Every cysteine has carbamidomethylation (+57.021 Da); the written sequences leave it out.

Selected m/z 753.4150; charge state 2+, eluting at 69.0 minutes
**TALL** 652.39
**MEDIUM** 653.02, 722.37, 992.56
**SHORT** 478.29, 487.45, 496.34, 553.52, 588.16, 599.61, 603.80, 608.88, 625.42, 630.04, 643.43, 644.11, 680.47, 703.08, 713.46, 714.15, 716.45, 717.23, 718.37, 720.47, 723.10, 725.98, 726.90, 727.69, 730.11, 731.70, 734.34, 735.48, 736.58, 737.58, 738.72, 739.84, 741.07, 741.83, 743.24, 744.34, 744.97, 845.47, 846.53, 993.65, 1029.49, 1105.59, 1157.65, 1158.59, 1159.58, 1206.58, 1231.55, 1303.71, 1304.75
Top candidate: TTPTLFENDVIKK [confident]
Formula: C68H112N16O22 | Calculated mass: 1504.8137 Da | Precursor mass error: +1.2 ppm | Cleavages seen: 7 of 12 | Precursor neutral mass: 1504.815 Da | Order taken from the database: P3-T4, N8-D9, V10-K13
Labelled peaks: 487.45 y4, 716.45 y6, 845.47 y7, 992.56 y8, 1105.59 y9, 553.52 y9++, 1303.71 y11, 652.39 y11++, 703.08 y12++, 643.43 b6-H2O or y11-H2O++, 744.34 precursor-H2O++, 846.53 y7 isotope, 993.65 y8 isotope, 1304.75 y11 isotope

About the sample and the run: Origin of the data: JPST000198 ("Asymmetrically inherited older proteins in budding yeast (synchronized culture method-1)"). Source species: Saccharomyces cerevisiae. Recorded for this sample: material: daughter cells; treatment: alpha-factor synchronization; time: one cell cycle after G1 release; fraction: fraction 11. Digestion protease: trypsin. The instrument in this experiment was LTQ Orbitrap. Fragment tolerance: 0.5 m/z.